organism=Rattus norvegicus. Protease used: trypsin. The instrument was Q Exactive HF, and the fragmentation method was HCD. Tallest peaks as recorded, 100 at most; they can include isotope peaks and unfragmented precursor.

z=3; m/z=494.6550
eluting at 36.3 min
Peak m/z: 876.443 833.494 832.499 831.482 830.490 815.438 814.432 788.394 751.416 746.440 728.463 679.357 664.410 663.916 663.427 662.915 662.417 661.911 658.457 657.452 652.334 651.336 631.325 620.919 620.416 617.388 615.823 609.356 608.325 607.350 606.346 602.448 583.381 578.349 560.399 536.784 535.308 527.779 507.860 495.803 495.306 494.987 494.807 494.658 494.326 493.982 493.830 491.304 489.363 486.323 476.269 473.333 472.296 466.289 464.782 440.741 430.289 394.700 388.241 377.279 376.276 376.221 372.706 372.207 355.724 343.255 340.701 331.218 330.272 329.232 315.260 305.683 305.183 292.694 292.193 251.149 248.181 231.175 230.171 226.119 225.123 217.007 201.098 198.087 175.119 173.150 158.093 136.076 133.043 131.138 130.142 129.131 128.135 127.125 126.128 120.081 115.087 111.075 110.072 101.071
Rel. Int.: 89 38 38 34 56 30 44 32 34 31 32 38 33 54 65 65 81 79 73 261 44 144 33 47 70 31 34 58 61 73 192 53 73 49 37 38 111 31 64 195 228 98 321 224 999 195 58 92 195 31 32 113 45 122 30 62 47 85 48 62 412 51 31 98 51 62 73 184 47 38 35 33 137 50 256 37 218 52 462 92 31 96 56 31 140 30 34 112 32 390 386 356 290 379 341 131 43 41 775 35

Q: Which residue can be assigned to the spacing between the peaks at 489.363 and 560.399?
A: The observed gap, 71.036, agrees with the residue mass of alanine (A), 71.037.

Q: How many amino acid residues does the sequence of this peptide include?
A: The peptide has 9 residues.

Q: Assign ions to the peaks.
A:
imm(Q) 101.071
reporter ion 126.128
reporter ion 127.125
reporter ion 128.135
reporter ion 129.131
reporter ion 130.142
reporter ion 131.138
b2-H2O 225.123
cleaved tag 230.171
cleaved tag M+1 231.175
y4 2+ 329.232
y1 376.276
y1 M+1 377.279
y2 489.363
precursor 3+ 494.658
y5 2+ 507.860
y3 560.399
y7 2+ 620.416
y7 2+ M+1 620.919
y4 657.452
y4 M+1 658.457

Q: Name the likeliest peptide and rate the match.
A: [Acetyl]-SLPQK[TMT6plex]PALK[TMT6plex], probability 0.99
Another precursor seems to contribute: [TMT6plex]-GTFAHLSELHC[Carbamidomethyl]DK[TMT6plex] (4+, m/z 494.01): b2 388.241, y2 491.304, b3 535.308, b4 606.346, y3 651.336, y4 788.394